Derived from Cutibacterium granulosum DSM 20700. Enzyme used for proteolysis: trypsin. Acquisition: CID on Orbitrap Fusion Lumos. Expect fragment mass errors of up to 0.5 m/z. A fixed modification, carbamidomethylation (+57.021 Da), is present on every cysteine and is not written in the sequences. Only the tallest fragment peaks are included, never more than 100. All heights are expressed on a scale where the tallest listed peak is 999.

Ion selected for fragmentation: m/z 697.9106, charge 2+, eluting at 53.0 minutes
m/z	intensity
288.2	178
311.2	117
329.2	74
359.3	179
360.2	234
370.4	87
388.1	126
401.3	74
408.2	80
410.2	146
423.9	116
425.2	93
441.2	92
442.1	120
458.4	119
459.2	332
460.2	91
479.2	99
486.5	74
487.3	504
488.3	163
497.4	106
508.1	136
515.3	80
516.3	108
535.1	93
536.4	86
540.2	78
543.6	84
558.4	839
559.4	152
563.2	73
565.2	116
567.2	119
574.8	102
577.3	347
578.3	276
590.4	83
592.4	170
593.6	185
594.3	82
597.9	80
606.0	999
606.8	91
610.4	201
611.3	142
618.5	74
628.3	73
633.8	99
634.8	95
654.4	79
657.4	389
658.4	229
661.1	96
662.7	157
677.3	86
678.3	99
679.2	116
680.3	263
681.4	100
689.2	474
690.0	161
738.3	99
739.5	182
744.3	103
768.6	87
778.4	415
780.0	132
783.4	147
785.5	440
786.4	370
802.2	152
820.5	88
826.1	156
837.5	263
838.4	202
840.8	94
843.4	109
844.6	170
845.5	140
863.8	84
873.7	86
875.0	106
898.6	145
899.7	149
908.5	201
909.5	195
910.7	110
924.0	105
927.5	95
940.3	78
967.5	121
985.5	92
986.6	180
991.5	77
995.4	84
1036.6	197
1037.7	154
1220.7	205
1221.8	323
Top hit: ALGPASLQVAQALR, probability 0.99
Mods: none; Chemical formula: C61H107N19O18; Calculated monoisotopic mass: 1393.8041 Da; Cleavages seen: 11 of 13; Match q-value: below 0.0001; Observed mass: 1393.807 Da
What each peak is: 288.2: y(2) | 359.3: y(3) | 487.3: y(4) | 558.4: y(5) | 657.4: y(6) | 785.5: y(7) | 898.6: y(8) | 985.5: y(9) | 577.3: y(11)++ | 606.0: y(12)++ | 410.2: b(5) | 497.4: b(6) | 610.4: b(7) | 837.5: b(9) | 908.5: b(10) | 1036.6: b(11) | 1220.7: b(13) | 479.2: b(6)-H2O | 592.4: b(7)-H2O | 820.5: b(9)-NH3 | 689.2: p-H2O++ | 488.3: y(4) isotope | 559.4: y(5) isotope | 1037.7: b(11) isotope